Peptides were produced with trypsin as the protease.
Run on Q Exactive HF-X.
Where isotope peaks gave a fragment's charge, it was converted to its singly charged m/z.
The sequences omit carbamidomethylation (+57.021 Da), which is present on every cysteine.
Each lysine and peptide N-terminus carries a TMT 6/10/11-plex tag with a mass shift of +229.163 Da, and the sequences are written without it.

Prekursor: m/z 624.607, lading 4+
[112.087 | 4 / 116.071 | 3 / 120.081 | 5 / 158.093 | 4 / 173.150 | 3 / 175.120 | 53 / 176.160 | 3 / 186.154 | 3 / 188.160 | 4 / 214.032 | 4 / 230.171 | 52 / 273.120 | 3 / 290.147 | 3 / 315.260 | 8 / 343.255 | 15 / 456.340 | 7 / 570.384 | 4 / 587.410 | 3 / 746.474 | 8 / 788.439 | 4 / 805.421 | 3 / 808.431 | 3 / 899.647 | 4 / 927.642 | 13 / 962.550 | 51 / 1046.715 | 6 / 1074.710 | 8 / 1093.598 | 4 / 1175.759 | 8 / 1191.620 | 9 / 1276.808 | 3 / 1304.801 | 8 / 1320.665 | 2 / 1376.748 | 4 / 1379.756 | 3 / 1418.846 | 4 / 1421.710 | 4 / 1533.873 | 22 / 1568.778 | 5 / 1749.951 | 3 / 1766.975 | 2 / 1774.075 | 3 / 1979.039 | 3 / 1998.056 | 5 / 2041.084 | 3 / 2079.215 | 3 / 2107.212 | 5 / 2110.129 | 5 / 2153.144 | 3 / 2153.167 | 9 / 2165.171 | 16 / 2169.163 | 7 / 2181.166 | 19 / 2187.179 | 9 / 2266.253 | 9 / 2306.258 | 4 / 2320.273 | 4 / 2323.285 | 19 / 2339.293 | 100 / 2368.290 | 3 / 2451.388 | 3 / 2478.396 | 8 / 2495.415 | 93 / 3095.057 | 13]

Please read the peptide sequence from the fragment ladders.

The 4+ precursor ion, m/z 624.607, has neutral mass 2494.399 Da.

y ladder as read from the C-terminus, with water plus a proton (19.018) as the base:
y1 175.120: +156.102 = R
y2 290.147: +115.027 = D
y4 746.474: +456.327 = a gap consistent with K(+229.16) + V
y6 962.550: +216.076 = a gap consistent with D + T, or E + S
y8 1191.620: +229.070 = a gap consistent with D + N
y9 1320.665: +129.045 = E
y10 1421.710: +101.045 = T
y11 1568.778: +147.068 = F
y ion 2153.167: +584.389 = unidentified residues
Subtracting the last y ion from MH+: 342.24 = L/I with the terminal +229.16

From a start of one proton (1.007), the b ions read from the N-terminal end:
b1 343.255: +342.248 = L/I with the terminal +229.16
b2 456.340: +113.085 = L/I
b3 570.384: +114.044 = N
b4 927.642: +357.258 = K(+229.16)
b5 1074.710: +147.068 = F
b6 1175.759: +101.049 = T
b7 1304.801: +129.042 = E
b8 1418.846: +114.045 = N
b9 1533.873: +115.027 = D
b11 1749.951: +216.078 = a gap consistent with D + T, or E + S
b12 2107.212: +357.261 = K(+229.16)
From the last b ion to the whole peptide (MH+ - H2O): 370.18 = unidentified residues

The complement of y 290.147 lies 99.05 from b 2107.212: V

Putting the steps together: LLNKFTEND[216.078]KVDR. This is not a full sequence. I and L are not distinguished.

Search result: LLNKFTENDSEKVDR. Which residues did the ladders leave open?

The gap of 216.078 is SE, calculated 216.075.
Whole peptide: calculated 2494.400 Da, measured 2494.399.

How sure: 99%
Peaks accounted for: 2495.42 p, 175.12 y(1), 230.17 tag ion, 962.55 y(6), 1533.87 b(9), 343.26 b(1), 927.64 b(4), 1191.62 y(8), 2153.17 y(14), 315.26 a(1), 746.47 y(4), 1074.71 b(5), 1175.76 b(6), 1304.80 b(7), 456.34 b(2), 1046.72 a(5), 120.08 imm(F), 1568.78 y(11), 2107.21 b(12), 1421.71 y(10), 899.65 a(4), 158.09 y(1)-17, 1418.85 b(8), 570.38 b(3), 112.09 imm(R-17), 1276.81 a(7), 273.12 y(2)-17, 290.15 y(2), 2079.22 a(12), 1749.95 b(11), 1320.67 y(9)